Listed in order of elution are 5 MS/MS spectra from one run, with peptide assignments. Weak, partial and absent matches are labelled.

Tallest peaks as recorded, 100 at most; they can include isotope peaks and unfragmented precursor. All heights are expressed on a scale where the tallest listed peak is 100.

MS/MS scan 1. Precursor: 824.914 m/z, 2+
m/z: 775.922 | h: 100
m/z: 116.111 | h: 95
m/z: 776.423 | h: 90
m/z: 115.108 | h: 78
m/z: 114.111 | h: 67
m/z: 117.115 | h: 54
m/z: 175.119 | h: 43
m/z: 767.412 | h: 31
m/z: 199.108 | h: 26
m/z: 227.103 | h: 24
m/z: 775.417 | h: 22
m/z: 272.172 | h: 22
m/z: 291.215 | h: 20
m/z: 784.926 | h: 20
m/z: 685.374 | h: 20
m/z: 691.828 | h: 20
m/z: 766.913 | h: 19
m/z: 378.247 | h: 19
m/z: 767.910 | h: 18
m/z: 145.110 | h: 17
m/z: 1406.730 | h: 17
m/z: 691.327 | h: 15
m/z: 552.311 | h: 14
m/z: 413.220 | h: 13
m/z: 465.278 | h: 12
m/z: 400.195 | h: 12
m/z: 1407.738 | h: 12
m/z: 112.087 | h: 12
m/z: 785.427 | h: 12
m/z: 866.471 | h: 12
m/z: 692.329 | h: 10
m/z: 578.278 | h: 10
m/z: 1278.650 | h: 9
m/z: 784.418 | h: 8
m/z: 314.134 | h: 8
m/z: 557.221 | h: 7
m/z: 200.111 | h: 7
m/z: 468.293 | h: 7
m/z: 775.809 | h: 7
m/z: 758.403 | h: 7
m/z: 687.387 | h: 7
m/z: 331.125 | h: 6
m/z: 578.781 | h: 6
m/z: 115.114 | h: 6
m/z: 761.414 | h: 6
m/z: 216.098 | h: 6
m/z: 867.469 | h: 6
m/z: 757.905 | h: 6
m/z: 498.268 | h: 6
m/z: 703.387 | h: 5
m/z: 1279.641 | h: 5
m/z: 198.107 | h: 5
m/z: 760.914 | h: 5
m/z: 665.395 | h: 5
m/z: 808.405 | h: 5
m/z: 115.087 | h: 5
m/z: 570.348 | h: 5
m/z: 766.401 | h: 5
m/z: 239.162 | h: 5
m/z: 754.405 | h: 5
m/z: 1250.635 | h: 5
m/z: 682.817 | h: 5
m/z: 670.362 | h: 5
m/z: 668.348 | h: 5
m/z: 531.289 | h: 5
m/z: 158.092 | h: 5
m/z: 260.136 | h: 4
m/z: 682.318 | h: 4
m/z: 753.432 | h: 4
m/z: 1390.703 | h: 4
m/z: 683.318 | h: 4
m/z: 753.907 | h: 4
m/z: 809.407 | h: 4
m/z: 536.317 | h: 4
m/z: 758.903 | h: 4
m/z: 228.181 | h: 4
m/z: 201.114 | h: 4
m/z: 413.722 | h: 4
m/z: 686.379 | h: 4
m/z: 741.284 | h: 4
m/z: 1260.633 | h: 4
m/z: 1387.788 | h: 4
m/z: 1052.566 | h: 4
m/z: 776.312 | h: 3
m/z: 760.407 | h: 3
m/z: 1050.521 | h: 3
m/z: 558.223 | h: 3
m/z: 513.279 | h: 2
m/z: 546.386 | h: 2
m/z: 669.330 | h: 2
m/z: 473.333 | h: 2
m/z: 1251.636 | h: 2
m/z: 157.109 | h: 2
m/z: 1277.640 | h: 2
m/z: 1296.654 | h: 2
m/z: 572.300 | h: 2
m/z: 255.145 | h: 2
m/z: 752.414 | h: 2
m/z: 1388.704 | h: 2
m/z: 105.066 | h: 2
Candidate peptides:
1. [+144.1021]-RTVS[+79.9663]DNSLSSSK[+144.1021]: 75%
2. [+144.1021]-RTVSDNS[+79.9663]LSSSK[+144.1021]: 20%
Fragment matches for the first candidate:
| m/z | ion |
|---|---|
| 291.215 | y1 |
| 378.247 | y2 |
| 465.278 | y3 |
| 552.311 | y4 |
| 665.395 | y5 |
| 866.471 | y7 |
| 1050.521 | y9-H3PO4 |
| 1250.635 | y11-H3PO4 |
| 570.348 | b4-H3PO4 |
| 685.374 | b5-H3PO4 |
| 1260.633 | b11-H3PO4 |
| 473.333 | a3 |
| 775.922 | prec-H3PO4²⁺ |
| 112.087 | imm. R-NH3 |
| 145.110 | tag ion |
| 114.111 | tag reporter |
| 115.108 | tag reporter |
| 115.114 | tag reporter |
| 116.111 | tag reporter |
| 117.115 | tag reporter |
| 686.379 | b5-H3PO4 iso1 |
| 776.423 | prec-H3PO4²⁺ iso1 |
| 867.469 | y7 iso1 |
| 1251.636 | y11-H3PO4 iso1 |

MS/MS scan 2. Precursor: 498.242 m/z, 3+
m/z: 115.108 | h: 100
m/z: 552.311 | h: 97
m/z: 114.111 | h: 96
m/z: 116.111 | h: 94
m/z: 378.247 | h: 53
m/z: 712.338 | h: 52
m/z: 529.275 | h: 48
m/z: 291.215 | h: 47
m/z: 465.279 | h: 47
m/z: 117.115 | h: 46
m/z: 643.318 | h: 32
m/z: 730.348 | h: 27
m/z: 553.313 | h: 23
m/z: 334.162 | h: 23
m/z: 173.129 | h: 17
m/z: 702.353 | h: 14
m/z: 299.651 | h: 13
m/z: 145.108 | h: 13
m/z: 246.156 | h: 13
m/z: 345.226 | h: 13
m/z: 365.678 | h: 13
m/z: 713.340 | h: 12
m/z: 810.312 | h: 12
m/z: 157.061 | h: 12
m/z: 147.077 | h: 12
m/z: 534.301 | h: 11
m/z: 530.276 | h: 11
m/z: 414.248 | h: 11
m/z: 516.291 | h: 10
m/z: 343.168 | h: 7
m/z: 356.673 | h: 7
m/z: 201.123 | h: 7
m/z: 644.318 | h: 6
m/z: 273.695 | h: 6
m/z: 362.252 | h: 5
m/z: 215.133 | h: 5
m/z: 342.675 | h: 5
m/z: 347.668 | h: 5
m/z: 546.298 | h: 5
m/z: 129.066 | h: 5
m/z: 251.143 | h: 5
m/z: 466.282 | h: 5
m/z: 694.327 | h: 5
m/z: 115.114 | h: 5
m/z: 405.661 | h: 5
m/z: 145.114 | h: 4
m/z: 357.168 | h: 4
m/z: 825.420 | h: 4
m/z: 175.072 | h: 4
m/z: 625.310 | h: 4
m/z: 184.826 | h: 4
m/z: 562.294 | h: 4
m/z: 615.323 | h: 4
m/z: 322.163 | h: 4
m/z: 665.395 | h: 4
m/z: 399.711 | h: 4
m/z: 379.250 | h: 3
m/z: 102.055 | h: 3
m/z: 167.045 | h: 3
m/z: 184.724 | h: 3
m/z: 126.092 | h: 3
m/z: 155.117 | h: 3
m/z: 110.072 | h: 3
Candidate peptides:
1. [+144.1021]-TVS[+79.9663]DNSLSSSK[+144.1021]: 99%
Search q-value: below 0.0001
Fragment matches:
| m/z | ion |
|---|---|
| 291.215 | y1 |
| 378.247 | y2 |
| 465.279 | y3 |
| 552.311 | y4 |
| 665.395 | y5 |
| 246.156 | b1 |
| 345.226 | b2 |
| 534.301 | y4-H2O |
| 414.248 | b3-H3PO4 |
| 529.275 | b4-H3PO4 |
| 643.318 | b5-H3PO4 |
| 730.348 | b6-H3PO4 |
| 810.312 | b6-H2O |
| 147.077 | int. SS-CO |
| 157.061 | int. SS-H2O |
| 173.129 | int. SL-CO |
| 175.072 | int. SS |
| 201.123 | int. SL |
| 145.108 | tag ion |
| 114.111 | tag reporter |
| 115.108 | tag reporter |
| 115.114 | tag reporter |
| 116.111 | tag reporter |
| 117.115 | tag reporter |
| 379.250 | y2 iso1 |
| 466.282 | y3 iso1 |
| 530.276 | b4-H3PO4 iso1 |
| 553.313 | y4 iso1 |
| 644.318 | b5-H3PO4 iso1 |

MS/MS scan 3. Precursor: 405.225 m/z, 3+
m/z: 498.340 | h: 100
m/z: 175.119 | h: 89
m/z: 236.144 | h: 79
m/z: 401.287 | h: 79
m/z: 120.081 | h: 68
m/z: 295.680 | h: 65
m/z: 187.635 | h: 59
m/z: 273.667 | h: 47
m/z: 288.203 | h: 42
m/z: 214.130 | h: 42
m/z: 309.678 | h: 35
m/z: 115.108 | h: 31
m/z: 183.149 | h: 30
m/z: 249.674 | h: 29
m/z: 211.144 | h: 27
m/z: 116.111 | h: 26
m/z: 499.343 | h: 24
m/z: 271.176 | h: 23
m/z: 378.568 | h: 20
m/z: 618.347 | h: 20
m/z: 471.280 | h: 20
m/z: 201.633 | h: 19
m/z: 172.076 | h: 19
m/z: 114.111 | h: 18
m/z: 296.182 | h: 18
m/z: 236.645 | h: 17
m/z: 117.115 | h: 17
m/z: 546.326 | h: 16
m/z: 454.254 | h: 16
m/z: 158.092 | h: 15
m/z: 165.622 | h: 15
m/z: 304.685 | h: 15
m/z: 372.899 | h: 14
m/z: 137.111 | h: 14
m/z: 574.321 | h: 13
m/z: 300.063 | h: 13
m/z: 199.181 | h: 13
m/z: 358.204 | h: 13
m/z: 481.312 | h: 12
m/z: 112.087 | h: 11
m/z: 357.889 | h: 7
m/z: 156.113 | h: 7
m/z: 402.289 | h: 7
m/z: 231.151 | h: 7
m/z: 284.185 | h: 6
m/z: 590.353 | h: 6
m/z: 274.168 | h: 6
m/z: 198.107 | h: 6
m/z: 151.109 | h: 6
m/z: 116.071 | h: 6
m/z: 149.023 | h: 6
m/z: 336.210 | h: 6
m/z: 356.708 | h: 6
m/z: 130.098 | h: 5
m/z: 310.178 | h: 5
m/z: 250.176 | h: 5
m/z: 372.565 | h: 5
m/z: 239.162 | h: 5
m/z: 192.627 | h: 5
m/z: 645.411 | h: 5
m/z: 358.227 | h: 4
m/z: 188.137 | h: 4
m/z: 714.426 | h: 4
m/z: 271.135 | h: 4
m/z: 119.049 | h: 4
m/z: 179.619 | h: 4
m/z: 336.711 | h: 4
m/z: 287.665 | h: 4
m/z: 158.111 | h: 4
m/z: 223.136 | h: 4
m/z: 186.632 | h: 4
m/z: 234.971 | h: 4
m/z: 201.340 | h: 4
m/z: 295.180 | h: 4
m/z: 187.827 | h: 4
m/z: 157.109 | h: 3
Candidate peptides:
1. [+144.1021]-RTS[+79.9663]FPLIR: 80%
2. [+144.1021]-RT[+79.9663]SFPLIR: 15%
Fragment matches for the first candidate:
| m/z | ion |
|---|---|
| 175.119 | y1 |
| 288.203 | y2 |
| 401.287 | y3 |
| 498.340 | y4 |
| 249.674 | y4²⁺ |
| 645.411 | y5 |
| 151.109 | b1²⁺ |
| 201.633 | b2²⁺ |
| 157.109 | y1-H2O |
| 158.092 | y1-NH3 |
| 271.176 | y2-NH3 |
| 481.312 | y4-NH3 |
| 714.426 | y6-H3PO4 |
| 192.627 | b2-H2O²⁺ |
| 471.280 | b3-H3PO4 |
| 236.144 | b3-H3PO4²⁺ |
| 618.347 | b4-H3PO4 |
| 309.678 | b4-H3PO4²⁺ |
| 358.204 | b5-H3PO4²⁺ |
| 372.565 | prec-H3PO4³⁺ |
| 183.149 | int. PL-CO |
| 211.144 | int. PL |
| 112.087 | imm. R-NH3 |
| 120.081 | imm. F |
| 114.111 | tag reporter |
| 115.108 | tag reporter |
| 116.111 | tag reporter |
| 117.115 | tag reporter |
| 236.645 | b3-H3PO4²⁺ iso1 |
| 250.176 | y4²⁺ iso1 |
| 310.178 | b4-H3PO4²⁺ iso1 |
| 402.289 | y3 iso1 |
| 499.343 | y4 iso1 |

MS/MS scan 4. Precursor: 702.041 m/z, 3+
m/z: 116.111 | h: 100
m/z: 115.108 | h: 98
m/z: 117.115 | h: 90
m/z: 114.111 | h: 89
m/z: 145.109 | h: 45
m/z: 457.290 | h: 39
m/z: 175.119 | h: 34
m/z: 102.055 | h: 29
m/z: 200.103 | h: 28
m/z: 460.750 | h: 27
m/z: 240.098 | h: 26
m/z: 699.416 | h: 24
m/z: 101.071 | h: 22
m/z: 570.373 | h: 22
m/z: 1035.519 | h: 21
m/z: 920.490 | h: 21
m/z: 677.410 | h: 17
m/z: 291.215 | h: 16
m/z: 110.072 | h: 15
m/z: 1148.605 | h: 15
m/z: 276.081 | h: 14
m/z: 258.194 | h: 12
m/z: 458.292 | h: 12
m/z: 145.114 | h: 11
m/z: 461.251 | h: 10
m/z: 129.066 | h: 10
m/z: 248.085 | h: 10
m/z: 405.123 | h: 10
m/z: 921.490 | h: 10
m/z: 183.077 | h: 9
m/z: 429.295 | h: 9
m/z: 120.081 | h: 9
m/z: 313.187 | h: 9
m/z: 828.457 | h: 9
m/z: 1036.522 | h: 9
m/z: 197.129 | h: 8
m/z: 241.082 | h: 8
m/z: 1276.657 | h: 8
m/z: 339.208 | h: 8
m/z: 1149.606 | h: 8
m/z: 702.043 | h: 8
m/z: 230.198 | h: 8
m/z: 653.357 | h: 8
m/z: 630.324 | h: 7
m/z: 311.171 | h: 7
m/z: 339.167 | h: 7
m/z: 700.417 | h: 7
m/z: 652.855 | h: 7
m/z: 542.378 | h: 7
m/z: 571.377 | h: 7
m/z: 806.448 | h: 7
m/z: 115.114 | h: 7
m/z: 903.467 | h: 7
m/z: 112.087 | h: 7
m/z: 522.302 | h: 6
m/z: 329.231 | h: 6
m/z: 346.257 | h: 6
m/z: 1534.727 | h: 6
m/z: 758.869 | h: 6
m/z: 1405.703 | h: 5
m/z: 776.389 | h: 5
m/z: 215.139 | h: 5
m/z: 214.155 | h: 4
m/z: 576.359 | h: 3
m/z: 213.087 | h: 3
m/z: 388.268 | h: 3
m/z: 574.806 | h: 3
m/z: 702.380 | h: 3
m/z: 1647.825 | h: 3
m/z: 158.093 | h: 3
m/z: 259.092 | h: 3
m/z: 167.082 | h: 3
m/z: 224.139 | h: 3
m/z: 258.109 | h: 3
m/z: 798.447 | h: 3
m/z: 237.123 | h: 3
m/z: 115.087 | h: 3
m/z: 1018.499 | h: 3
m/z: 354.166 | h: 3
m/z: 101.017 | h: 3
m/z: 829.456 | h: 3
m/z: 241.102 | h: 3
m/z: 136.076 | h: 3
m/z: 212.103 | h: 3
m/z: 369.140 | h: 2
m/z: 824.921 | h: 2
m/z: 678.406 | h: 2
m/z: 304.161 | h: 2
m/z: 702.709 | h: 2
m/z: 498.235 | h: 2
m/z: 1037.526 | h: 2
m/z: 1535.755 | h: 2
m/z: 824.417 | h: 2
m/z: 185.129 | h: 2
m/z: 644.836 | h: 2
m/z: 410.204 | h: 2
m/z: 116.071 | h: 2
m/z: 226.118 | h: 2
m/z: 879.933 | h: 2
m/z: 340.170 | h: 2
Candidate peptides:
1. [+144.1021]-IAQLEEQLDNETK[+144.1021]ER: 99%
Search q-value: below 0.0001
Fragment matches:
| m/z | ion |
|---|---|
| 175.119 | y1 |
| 304.161 | y2 |
| 576.359 | y3 |
| 677.410 | y4 |
| 339.208 | y4²⁺ |
| 806.448 | y5 |
| 920.490 | y6 |
| 460.750 | y6²⁺ |
| 1035.519 | y7 |
| 1148.605 | y8 |
| 574.806 | y8²⁺ |
| 1276.657 | y9 |
| 1405.703 | y10 |
| 1647.825 | y12 |
| 824.417 | y12²⁺ |
| 258.194 | b1 |
| 329.231 | b2 |
| 457.290 | b3 |
| 570.373 | b4 |
| 699.416 | b5 |
| 828.457 | b6 |
| 158.093 | y1-NH3 |
| 903.467 | y6-NH3 |
| 1018.499 | y7-NH3 |
| 630.324 | y9-NH3²⁺ |
| 758.869 | y11-H2O²⁺ |
| 879.933 | y13-NH3²⁺ |
| 230.198 | a1 |
| 429.295 | a3 |
| 542.378 | a4 |
| 702.043 | prec³⁺ |
| 200.103 | int. AQ |
| 240.098 | int. EQ-H2O |
| 241.082 | int. EE-H2O |
| 258.109 | int. EQ |
| 259.092 | int. EE |
| 313.187 | int. AQL |
| 101.071 | imm. Q |
| 102.055 | imm. E |
| 112.087 | imm. R-NH3 |
| 145.109 | tag ion |
| 114.111 | tag reporter |
| 115.108 | tag reporter |
| 115.114 | tag reporter |
| 116.111 | tag reporter |
| 117.115 | tag reporter |
| 241.102 | int. EQ-H2O iso1 |
| 458.292 | b3 iso1 |
| 461.251 | y6²⁺ iso1 |
| 571.377 | b4 iso1 |
| 700.417 | b5 iso1 |
| 702.380 | prec³⁺ iso1 |
| 702.709 | prec³⁺ iso2 |
| 824.921 | y12²⁺ iso1 |
| 829.456 | b6 iso1 |
| 921.490 | y6 iso1 |
| 1036.522 | y7 iso1 |
| 1037.526 | y7 iso2 |
| 1149.606 | y8 iso1 |

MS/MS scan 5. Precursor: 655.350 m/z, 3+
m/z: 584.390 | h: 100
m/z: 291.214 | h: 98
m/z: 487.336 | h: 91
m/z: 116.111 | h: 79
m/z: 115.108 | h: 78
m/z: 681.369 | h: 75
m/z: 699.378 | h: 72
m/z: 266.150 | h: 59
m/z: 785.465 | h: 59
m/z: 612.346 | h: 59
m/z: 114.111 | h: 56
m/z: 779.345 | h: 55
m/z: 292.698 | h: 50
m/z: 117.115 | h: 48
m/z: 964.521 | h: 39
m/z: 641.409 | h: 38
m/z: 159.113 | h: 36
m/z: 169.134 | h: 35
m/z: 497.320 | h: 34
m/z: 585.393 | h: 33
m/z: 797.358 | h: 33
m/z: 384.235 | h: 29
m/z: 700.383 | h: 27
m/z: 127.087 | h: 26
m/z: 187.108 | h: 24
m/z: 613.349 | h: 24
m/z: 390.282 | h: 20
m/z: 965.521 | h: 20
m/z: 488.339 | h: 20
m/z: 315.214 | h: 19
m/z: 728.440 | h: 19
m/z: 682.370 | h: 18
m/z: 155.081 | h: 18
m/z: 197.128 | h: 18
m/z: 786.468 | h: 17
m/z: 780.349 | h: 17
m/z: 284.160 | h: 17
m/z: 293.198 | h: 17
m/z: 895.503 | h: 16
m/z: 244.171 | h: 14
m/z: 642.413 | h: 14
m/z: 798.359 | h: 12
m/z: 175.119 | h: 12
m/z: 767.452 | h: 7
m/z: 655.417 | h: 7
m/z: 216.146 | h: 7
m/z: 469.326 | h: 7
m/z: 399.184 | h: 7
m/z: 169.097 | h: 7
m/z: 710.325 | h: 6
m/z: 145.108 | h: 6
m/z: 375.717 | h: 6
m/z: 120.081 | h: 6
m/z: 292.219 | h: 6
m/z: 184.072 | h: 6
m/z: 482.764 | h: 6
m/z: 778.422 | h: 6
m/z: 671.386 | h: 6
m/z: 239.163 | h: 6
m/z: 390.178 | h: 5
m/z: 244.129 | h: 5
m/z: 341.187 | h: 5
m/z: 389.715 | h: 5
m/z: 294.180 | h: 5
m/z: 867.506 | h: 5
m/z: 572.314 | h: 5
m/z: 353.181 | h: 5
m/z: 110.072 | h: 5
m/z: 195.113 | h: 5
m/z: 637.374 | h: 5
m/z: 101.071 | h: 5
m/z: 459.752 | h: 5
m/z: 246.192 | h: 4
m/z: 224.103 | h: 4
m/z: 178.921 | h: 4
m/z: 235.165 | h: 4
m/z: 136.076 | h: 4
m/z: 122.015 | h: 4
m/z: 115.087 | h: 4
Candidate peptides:
1. [+144.1021]-AVS[+79.9663]LDSPVSVGSGPPVK[+144.1021]: 99%
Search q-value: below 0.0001
Fragment matches:
| m/z | ion |
|---|---|
| 291.214 | y1 |
| 390.282 | y2 |
| 487.336 | y3 |
| 244.171 | y3²⁺ |
| 584.390 | y4 |
| 292.698 | y4²⁺ |
| 641.409 | y5 |
| 728.440 | y6 |
| 785.465 | y7 |
| 216.146 | b1 |
| 315.214 | b2 |
| 710.325 | b5 |
| 797.358 | b6 |
| 469.326 | y3-H2O |
| 767.452 | y7-H2O |
| 867.506 | y8-NH3 |
| 384.235 | b3-H3PO4 |
| 497.320 | b4-H3PO4 |
| 612.346 | b5-H3PO4 |
| 699.378 | b6-H3PO4 |
| 779.345 | b6-H2O |
| 895.503 | b8-H3PO4 |
| 127.087 | int. GP-CO |
| 155.081 | int. GP |
| 159.113 | int. VS-CO |
| 169.097 | int. VS-H2O |
| 169.134 | int. PV-CO |
| 187.108 | int. VS |
| 195.113 | int. PP |
| 197.128 | int. PV |
| 244.129 | int. SVG |
| 266.150 | int. SPV-H2O |
| 284.160 | int. SPV |
| 294.180 | int. PPV |
| 399.184 | int. DSPV |
| 145.108 | tag ion |
| 114.111 | tag reporter |
| 115.108 | tag reporter |
| 116.111 | tag reporter |
| 117.115 | tag reporter |
| 292.219 | y1 iso1 |
| 293.198 | y4²⁺ iso1 |
| 488.339 | y3 iso1 |
| 585.393 | y4 iso1 |
| 613.349 | b5-H3PO4 iso1 |
| 642.413 | y5 iso1 |
| 700.383 | b6-H3PO4 iso1 |
| 780.349 | b6-H2O iso1 |
| 786.468 | y7 iso1 |
| 798.359 | b6 iso1 |

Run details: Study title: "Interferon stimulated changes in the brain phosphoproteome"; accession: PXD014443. Sample source (organism): Mus musculus. The study asks how type I interferon (IFN-α) changes protein phosphorylation in the brain. Primary mouse microglia and astrocytes were treated with IFN-α for 0, 5, 15 and 30 min, and cerebella of transgenic GIFN39 mice with brain-targeted IFN-α production were compared with wild-type mice. Conditions were multiplexed with isobaric labels, and peptides were split into phospho-enriched and non-phosphorylated populations with HILIC fractionation. Enzyme: trypsin. Spectra from Q Exactive.